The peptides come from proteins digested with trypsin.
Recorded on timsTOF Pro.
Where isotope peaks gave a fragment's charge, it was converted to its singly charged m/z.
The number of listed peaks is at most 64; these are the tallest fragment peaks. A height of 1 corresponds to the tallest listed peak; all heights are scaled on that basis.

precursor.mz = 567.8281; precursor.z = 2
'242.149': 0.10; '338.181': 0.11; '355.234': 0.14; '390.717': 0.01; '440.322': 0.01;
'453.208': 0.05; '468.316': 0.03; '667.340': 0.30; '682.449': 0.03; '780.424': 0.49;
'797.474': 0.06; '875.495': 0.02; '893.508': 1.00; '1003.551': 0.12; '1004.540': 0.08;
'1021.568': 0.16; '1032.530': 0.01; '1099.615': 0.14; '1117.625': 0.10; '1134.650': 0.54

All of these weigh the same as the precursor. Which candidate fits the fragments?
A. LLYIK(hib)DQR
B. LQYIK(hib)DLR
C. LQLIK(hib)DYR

Pick C, LQLIK(hib)DYR. Totals of matched b and y ions: 1 for A, 3 for B and 12 for C.

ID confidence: very likely
Assignments: 338.181 [y2] | 453.208 [y3] | 667.340 [y4] | 780.424 [y5] | 390.717 [y5^2+] | 893.508 [y6] | 1021.568 [y7] | 242.149 [b2] | 355.234 [b3] | 468.316 [b4] | 682.449 [b5] | 797.474 [b6] | 875.495 [y6-18] | 1003.551 [y7-18] | 1004.540 [y7-17] | 440.322 [a4] | 1134.650 [parent]